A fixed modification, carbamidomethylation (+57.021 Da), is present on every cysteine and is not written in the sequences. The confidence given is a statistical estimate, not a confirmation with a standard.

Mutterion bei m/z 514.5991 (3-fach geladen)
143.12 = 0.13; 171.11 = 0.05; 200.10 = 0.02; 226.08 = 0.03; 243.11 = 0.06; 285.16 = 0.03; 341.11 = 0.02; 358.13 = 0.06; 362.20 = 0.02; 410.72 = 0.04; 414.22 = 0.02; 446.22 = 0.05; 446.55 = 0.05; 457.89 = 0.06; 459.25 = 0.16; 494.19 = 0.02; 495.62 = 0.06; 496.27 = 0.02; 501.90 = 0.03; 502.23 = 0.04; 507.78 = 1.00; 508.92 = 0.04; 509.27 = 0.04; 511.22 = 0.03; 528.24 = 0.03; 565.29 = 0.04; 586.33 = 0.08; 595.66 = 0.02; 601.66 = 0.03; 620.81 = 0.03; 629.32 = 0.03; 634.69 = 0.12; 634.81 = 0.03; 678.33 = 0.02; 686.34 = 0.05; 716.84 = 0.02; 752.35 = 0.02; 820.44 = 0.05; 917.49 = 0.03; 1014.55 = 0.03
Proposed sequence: GLNQDPPPHPSNLR [very high]
Modifications: none; Cleavages seen: 8 of 13; Species: Homo sapiens; Observed mass: 1540.775 Da
Peak identities: a2 = 143.12, b2 = 171.11, NQ internal = 243.11, b3 = 285.16, NQD internal = 358.13, y6^2 = 362.20, y7^2 = 410.72, y12^3 = 457.89, y8^2 = 459.25, y9^2 = 507.78, parent-17^3 = 508.92, b5-17 = 511.22, b5 = 528.24, y10^2 = 565.29, y5 = 586.33, y11-17^2 = 620.81, y11^2 = 629.32, y12^2 = 686.34, y7 = 820.44, y8 = 917.49, y9 = 1014.55

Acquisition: Taxon: Homo sapiens. Which fragmentation method? HCD.